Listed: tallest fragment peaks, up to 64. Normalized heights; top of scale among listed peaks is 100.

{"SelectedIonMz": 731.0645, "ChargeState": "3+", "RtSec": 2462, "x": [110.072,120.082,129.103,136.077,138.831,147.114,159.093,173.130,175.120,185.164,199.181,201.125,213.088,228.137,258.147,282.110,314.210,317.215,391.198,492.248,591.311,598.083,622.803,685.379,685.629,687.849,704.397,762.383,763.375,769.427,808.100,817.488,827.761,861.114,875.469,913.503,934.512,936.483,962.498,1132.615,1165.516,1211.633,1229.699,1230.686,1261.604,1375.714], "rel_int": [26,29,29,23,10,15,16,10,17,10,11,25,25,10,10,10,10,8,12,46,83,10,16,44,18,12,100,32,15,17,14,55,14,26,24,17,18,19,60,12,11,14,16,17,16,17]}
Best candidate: VRDIYDLSPDSLLLVTTDR
Conf.: 99%
Modifications: none
Calculated mass: 2190.1532 Da
Error: +8.4 ppm
Matched intensity: 55%
Bond coverage: 11 of 18
From protein: Phosphoribosylaminoimidazole-succinocarboxamide synthase (purC, A0A4P6HLR6)
Protein positions: 20-38
Annotated peaks: 175.120 y1+; 391.198 y3+; 492.248 y4+; 591.311 y5+; 704.397 y6+; 817.488 y7+; 1132.615 y10+; 762.383 b6+; 875.469 b7+; 962.498 b8+; 1261.604 b11+; 687.849 b12++; 622.803 b11-NH3++; 173.130 int(LS-CO); 201.125 int(LS); 213.088 int(PD); 314.210 int(SLL); 136.077 Y immonium

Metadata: Conditions of this sample: material: cells; genotype: wild type; treatment: electron donor: methanol; dose: 20 mM; medium: sulfate basal medium with cobalt and vitamin B12; time: mid-exponential phase. The enzyme used for digestion was trypsin. Instrument: Orbitrap Exploris 480, HCD.